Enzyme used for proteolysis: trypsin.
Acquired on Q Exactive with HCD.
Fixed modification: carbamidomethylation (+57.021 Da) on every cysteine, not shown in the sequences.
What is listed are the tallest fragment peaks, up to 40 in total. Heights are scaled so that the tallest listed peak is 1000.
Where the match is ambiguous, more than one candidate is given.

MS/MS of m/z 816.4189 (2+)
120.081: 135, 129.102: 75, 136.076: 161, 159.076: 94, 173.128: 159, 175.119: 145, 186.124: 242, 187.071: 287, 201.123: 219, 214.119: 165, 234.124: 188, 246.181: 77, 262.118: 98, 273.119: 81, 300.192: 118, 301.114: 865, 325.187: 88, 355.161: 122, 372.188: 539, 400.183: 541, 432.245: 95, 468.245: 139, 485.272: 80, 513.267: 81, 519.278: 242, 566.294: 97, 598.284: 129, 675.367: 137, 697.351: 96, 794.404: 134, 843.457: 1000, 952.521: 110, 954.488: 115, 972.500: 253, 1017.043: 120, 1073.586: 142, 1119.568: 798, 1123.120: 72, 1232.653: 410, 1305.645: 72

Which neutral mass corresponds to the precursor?
The m/z less the proton mass (1.00728), all multiplied by 2, is 1630.823 Da.

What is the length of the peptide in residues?
16 amino acid residues.

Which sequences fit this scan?
- GENVIFEPAGVSGEVK | 99%

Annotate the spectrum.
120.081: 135 immonium F, 129.102: 75 y1-H2O, 136.076: 161 unassigned, 159.076: 94 a2, 173.128: 159 unassigned, 175.119: 145 unassigned, 186.124: 242 internal-NV-CO, 187.071: 287 b2, 201.123: 219 unassigned, 214.119: 165 internal-NV, 234.124: 188 unassigned, 246.181: 77 y2, 262.118: 98 unassigned, 273.119: 81 a3, 300.192: 118 unassigned, 301.114: 865 b3, 325.187: 88 internal-PAGV, 355.161: 122 internal-EPAG, 372.188: 539 a4, 400.183: 541 b4, 432.245: 95 y4, 468.245: 139 unassigned, 485.272: 80 a5, 513.267: 81 b5, 519.278: 242 y5, 566.294: 97 unassigned, 598.284: 129 unassigned, 675.367: 137 y7, 697.351: 96 unassigned, 794.404: 134 unassigned, 843.457: 1000 y9, 952.521: 110 unassigned, 954.488: 115 y10-H2O, 972.500: 253 y10, 1017.043: 120 unassigned, 1073.586: 142 unassigned, 1119.568: 798 y11, 1123.120: 72 unassigned, 1232.653: 410 y12, 1305.645: 72 unassigned

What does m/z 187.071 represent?
m/z: 187.071 | Ion: b2 | Description: the first 2 residues (GE), charge 1+

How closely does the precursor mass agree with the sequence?
The computed m/z is 816.4174; the error is therefore +1.8 ppm.